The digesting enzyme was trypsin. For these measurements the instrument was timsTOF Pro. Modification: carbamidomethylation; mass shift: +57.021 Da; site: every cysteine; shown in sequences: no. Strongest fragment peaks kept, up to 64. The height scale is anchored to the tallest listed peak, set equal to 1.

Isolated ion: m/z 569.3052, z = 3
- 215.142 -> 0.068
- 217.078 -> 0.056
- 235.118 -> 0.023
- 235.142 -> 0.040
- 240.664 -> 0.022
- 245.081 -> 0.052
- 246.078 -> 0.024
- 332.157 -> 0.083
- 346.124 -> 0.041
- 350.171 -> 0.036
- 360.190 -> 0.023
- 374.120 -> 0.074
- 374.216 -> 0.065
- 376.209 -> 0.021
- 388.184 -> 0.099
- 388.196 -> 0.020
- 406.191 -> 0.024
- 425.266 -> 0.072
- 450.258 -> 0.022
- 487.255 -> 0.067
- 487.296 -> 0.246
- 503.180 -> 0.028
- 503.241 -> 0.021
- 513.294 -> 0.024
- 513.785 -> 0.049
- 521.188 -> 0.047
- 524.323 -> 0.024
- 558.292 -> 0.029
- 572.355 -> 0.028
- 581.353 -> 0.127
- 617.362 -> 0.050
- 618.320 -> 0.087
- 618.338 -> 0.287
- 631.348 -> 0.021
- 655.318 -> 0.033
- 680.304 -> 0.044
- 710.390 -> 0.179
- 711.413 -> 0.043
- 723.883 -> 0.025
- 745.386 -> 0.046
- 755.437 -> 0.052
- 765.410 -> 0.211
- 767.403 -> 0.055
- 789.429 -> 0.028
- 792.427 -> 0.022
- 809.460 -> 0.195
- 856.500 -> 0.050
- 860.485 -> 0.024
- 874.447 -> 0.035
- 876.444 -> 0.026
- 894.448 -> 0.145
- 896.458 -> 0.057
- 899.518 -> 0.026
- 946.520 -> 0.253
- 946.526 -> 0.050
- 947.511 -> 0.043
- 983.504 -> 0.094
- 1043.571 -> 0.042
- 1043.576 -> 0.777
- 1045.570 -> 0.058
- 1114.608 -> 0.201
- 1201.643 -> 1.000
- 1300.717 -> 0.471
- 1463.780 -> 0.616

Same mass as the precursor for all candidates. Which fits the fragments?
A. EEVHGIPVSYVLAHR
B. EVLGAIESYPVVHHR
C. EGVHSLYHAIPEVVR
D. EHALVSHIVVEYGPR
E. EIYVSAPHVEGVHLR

Option: E; peptide: EIYVSAPHVEGVHLR. Count of matched b and y ions: 0 for A, 0 for B, 0 for C, 0 for D and 12 for E.

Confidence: 0.99
Annotated peaks:
y11+ 1201.643
y9+ 1043.576
y13+ 1463.780
y12+ 1300.717
y8+ 946.520
y10+ 1114.608
y7+ 809.460
y6+ 710.390
y5+ 581.353
b3-H2O+ 388.184
int. YVS-H2O 332.157
y3+ 425.266
a2+ 215.142
b4-H2O+ 487.255
y9-NH3++ 513.785
int. YVS 350.171
y13-NH3++ 723.883
b3+ 406.191
y9-H2O++ 513.294
y4+ 524.323
int. PH 235.118
y7-NH3+ 792.427
Further peaks fit a co-eluting peptide: DEEFMLAQR [z=2] - b3+ 374.120, y3+ 374.216, y4+ 487.296, b4+ 521.188, y5+ 618.338, y6+ 765.410, y7+ 894.448